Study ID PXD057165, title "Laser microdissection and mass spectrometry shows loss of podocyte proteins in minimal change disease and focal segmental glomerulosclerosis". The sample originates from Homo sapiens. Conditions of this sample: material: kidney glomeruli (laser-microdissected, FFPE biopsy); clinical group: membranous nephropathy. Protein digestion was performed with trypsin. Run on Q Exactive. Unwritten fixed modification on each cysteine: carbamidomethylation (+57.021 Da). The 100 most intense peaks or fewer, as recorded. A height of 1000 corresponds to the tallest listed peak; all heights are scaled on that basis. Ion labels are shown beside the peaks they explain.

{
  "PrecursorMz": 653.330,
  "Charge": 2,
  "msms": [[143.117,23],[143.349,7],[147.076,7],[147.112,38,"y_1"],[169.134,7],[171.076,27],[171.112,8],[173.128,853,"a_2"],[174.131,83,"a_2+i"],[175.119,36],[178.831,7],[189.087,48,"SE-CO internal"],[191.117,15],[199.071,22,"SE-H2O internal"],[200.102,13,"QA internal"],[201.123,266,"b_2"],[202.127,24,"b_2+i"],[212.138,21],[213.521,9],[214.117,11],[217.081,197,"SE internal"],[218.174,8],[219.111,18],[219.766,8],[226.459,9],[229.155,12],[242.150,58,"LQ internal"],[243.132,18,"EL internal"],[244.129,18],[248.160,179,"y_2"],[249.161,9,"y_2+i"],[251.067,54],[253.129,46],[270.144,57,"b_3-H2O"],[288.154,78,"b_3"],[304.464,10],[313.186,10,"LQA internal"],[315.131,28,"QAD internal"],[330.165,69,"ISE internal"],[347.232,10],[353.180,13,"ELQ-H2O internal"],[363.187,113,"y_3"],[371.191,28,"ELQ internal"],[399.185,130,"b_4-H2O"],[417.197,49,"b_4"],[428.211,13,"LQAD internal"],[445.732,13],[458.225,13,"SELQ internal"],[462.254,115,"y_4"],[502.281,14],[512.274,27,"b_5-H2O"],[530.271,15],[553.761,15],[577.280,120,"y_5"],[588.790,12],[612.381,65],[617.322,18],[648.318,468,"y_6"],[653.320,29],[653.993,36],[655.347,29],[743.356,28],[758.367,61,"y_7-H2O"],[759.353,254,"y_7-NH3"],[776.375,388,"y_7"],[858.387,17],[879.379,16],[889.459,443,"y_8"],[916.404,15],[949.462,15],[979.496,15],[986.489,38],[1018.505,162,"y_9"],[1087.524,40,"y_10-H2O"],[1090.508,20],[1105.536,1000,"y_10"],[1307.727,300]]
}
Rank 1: SISELQADVDTK
Estimated probability: 99%
Calculated mass: 1304.6460 Da | Matched intensity: 84% | Cleavages seen: 10 of 11 | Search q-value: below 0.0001 | Protein: Multimerin-2 (MMRN2, Q9H8L6) | Observed mass: 1304.645 Da | Residues whose order the peaks leave open: S1-I2